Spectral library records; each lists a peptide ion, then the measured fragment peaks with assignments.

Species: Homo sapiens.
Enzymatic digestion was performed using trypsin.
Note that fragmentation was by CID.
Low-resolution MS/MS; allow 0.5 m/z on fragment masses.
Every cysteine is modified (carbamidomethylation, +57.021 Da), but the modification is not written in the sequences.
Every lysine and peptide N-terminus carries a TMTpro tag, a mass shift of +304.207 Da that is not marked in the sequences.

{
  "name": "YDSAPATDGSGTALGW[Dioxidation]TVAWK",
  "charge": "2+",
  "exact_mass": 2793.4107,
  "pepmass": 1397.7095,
  "MZ": [451.3, 583.3, 584.3, 637.4, 638.3, 670.4, 671.3, 708.4, 709.4, 713.3, 741.4, 742.4, 909.5, 910.5, 1110.5, 1125.5, 1126.5, 1127.6, 1183.6, 1184.6, 1185.6, 1297.7, 1298.7, 1367.7, 1368.7, 1380.6, 1499.6, 1526.8, 1527.8, 1611.7, 1612.7, 1613.7, 1669.8, 1670.8, 1671.8, 1672.9, 1785.8, 1786.8, 1886.9, 1887.8],
  "h": [209, 529, 212, 323, 138, 208, 122, 331, 247, 142, 588, 348, 229, 123, 136, 714, 937, 474, 367, 444, 192, 238, 145, 153, 160, 140, 133, 151, 135, 135, 302, 309, 430, 1000, 911, 188, 130, 152, 145, 228],
  "assignment": ["y1", "b2", "b2 13C", "y2", "y2 13C", "b3", "", "y3", "", "a4", "b4", "b4 13C", "b6", "b6 13C", "", "b8", "y6", "y6 13C", "y7", "", "", "", "", "y9", "y9 13C", "", "", "", "", "b14", "y12", "y12 13C", "y13", "", "", "", "", "", "b16", ""]
}
Confidence: probable, 90%